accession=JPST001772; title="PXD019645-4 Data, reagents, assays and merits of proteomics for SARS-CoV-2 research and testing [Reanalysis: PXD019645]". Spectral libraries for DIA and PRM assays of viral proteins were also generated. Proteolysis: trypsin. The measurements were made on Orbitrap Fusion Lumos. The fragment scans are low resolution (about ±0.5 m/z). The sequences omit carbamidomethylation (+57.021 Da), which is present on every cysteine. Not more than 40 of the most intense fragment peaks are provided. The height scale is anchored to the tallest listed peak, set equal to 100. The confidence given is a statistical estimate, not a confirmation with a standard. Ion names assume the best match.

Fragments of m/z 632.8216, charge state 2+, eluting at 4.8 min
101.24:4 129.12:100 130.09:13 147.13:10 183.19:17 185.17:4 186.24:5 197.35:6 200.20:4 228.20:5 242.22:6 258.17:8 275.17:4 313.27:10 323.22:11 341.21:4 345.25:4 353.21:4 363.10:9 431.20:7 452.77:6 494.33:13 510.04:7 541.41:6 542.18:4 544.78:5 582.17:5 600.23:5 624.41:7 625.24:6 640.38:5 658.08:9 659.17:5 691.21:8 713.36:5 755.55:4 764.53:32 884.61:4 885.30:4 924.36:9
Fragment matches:
mz,ion
147.13,y(1)
363.10,y(3)
924.36,y(8)
228.20,b(2)
341.21,b(3)
640.38,b(6)
129.12,y(1)-H2O
258.17,y(2)-H2O
345.25,y(3)-H2O
323.22,b(3)-H2O
101.24,a(1)
200.20,a(2)
313.27,a(3)
494.33,b(5)-H2O or y(4)
Candidate: KVLGNQMMSEK
Confidence in the match: very high, 99%
Precursor error: -2.3 ppm
Explained intensity: 51%
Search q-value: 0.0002
Order taken from the database: K1-V2, G4-Q6, S9-E10